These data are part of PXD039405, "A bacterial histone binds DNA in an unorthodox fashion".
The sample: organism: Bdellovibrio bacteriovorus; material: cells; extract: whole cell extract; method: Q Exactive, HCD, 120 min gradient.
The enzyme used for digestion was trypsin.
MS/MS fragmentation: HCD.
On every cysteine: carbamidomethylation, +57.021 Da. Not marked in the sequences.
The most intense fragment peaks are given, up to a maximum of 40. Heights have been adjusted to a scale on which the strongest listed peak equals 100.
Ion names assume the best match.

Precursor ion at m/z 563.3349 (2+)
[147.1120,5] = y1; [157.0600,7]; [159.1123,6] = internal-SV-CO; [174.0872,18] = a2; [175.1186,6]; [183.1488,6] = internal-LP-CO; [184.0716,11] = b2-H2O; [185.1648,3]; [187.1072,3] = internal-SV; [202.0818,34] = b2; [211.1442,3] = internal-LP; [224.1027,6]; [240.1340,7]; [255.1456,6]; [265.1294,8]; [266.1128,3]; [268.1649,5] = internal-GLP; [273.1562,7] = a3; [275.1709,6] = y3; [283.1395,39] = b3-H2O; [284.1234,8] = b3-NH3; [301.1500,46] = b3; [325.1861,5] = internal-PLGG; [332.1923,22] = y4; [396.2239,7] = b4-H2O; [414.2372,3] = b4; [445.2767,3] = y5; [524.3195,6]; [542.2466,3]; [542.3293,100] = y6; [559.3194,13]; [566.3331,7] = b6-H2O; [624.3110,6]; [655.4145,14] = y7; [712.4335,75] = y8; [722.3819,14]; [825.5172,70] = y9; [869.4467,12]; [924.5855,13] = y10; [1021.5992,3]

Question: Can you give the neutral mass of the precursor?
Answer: 1124.655 Da, where the mass equals 2 times (m/z − 1.00728).

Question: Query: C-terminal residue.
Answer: That is lysine (K).

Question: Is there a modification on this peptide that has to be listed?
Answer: No reportable modification.

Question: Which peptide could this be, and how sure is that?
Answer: NSVLGLPLGGAK, 99%

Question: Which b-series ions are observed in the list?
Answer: b2, b3 and b4.

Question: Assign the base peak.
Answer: That's y6 at m/z 542.3293, in other words the last 6 residues (PLGGAK), charge 1+.

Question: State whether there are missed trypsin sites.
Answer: No missed sites.

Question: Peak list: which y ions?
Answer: y1, y3, y4, y5, y6, y7, y8, y9 and y10.